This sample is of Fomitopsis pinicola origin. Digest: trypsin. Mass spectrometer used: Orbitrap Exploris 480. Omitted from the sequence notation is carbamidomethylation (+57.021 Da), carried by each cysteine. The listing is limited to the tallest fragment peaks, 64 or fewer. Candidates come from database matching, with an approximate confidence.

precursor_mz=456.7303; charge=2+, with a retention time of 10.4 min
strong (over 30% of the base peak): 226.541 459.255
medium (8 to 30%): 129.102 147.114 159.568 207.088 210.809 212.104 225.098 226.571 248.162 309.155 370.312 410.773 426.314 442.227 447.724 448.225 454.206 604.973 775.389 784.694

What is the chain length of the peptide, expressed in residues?
8 residues long.

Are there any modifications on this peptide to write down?
None to report.

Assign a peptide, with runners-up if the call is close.
HSTQPNTK [0.99]

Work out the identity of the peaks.
129.102  y(1)-H2O
147.114  y(1)
207.088  b(2)-H2O
212.104  internal PN
225.098  b(2)
248.162  y(2)
442.227  y(4)-NH3
447.724  precursor-H2O²⁺
448.225  precursor-NH3²⁺
454.206  b(4)
459.255  y(4)
775.389  y(7)